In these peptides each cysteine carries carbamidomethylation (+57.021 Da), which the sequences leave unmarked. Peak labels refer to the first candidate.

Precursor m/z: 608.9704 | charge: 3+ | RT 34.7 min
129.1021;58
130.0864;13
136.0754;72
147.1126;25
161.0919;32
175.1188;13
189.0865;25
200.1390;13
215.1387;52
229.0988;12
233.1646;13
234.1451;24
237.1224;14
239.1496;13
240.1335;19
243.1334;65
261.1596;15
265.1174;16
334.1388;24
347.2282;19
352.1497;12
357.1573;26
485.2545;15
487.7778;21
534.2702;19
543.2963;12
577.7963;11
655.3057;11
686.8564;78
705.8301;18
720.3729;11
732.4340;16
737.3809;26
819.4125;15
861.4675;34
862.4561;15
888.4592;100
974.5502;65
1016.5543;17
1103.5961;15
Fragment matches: y1 +K = 147.1126; y6 = 534.2702; y8 +SV = 720.3729; y10 +PA = 888.4592; y11 +K = 1016.5543; y14²⁺ +PMQ = 686.8564; y15²⁺ +T = 737.3809; b2 +TS = 189.0865; b3 +Y = 352.1497; y1-H2O = 129.1021; y1-NH3 = 130.0864; b3-H2O = 334.1388; a2 = 161.0919; int PM = 229.0988; int YT-CO = 237.1224; int YT = 265.1174; int PMQ = 357.1573; int PMQK = 485.2545; imm Y = 136.0754
Peptide call: TSYTPMQKPASVGAGAMK (fairly confident, 90%)
PTMs: none; Theoretical neutral mass: 1823.8910 Da; Matched intensity: 55%; Bonds covered: 8 of 17; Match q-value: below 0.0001; Neutral mass: 1823.889 Da; Order taken from the database: T1-S2, P5-Q7, P9-A10, S11-V12, G13-M17

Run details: The sample was obtained from Nasonia vitripennis. Digestion of the proteins employed trypsin. Data were collected on Q Exactive HF.